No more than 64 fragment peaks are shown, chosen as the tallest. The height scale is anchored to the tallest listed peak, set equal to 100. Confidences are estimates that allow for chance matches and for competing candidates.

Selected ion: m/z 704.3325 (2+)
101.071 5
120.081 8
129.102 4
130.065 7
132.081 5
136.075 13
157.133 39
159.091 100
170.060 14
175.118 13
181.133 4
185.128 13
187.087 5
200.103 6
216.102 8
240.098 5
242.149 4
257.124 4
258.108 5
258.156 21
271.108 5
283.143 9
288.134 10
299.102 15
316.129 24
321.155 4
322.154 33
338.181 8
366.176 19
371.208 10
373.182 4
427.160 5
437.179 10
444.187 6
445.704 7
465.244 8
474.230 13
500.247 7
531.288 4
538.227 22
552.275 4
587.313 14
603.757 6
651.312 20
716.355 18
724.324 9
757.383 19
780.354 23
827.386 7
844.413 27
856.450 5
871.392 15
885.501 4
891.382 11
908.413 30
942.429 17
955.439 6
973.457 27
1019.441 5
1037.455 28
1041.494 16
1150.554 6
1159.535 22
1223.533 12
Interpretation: AIWEQELTDM[Oxidation]R - almost certain, 99%
Elemental formula: C60H94N16O21S
Monoisotopic mass: 1406.6500 Da
Precursor mass error: +0.3 ppm
Matched intensity: 69%
Backbone bonds with an ion: 9 of 10
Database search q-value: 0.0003
Measured neutral mass: 1406.650 Da
Order not shown by the fragments: A1-I2
Peak assignments: {"159.091": "W immonium", "157.133": "a2+", "322.154": "y2+", "908.413": "y7+", "1037.455": "y8+", "973.457": "y8-CH4SO+", "844.413": "y7-CH4SO+", "316.129": "internal WE", "780.354": "y6+", "538.227": "y4+", "1159.535": "y9-CH4SO+", "258.156": "y2-CH4SO+", "651.312": "y5+", "716.355": "y6-CH4SO+", "587.313": "y5-CH4SO+", "175.118": "y1+", "474.230": "y4-CH4SO+", "185.128": "b2+", "1223.533": "y9+", "891.382": "y7-NH3+", "288.134": "internal WE-CO", "437.179": "y3+", "371.208": "b3+", "500.247": "b4+", "445.704": "y7-H2O++", "444.187": "internal WEQ", "603.757": "y9-NH3++", "240.098": "internal EQ-H2O", "101.071": "Q immonium", "1019.441": "y8-H2O+", "258.108": "internal EQ", "373.182": "y3-CH4SO+"}

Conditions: The peptides come from proteins digested with trypsin. Acquisition instrument: Q Exactive HF.